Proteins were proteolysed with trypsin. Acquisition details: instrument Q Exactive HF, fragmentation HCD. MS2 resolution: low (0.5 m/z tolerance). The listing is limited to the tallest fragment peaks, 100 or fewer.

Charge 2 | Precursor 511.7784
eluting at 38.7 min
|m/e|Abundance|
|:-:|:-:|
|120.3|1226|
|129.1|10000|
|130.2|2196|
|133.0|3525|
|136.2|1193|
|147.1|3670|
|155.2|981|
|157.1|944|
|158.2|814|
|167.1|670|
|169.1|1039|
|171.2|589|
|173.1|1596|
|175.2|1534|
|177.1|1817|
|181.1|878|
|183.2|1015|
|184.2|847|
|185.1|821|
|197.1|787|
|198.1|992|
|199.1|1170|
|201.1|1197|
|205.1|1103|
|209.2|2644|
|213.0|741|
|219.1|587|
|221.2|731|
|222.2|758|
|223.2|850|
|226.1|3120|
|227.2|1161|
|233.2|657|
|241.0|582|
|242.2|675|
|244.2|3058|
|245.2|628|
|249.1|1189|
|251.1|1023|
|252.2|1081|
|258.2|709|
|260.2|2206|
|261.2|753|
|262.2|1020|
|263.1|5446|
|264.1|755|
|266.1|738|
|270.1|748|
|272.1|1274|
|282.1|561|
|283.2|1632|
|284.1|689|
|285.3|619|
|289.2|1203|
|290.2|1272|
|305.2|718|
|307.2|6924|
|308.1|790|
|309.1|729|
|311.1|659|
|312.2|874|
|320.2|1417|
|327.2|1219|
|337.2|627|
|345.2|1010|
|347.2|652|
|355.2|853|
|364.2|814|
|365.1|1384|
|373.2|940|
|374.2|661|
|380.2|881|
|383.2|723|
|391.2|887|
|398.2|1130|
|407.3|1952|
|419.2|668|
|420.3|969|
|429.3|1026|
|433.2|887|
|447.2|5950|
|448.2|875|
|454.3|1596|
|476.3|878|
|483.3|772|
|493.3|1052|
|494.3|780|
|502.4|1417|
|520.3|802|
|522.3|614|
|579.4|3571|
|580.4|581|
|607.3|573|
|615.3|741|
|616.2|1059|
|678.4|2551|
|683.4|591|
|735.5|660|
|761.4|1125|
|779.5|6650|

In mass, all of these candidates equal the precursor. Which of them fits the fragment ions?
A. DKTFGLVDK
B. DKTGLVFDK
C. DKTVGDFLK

Candidate C, DKTVGDFLK. Tally of matched b and y ions: 9 for A, 12 for B and 16 for C.

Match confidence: confident, 99%
Labelled peaks: 120.3 = immonium F, 129.1 = y1-H2O, 147.1 = y1, 226.1 = b2-H2O, 242.2 = y2-H2O, 244.2 = b2, 260.2 = y2, 290.2 = y5^2+, 327.2 = b3-H2O, 345.2 = b3, 407.3 = y3, 454.3 = y8^2+, 483.3 = b5-H2O, 522.3 = y4, 579.4 = y5, 580.4 = y5 isotope, 678.4 = y6, 761.4 = y7-H2O, 779.5 = y7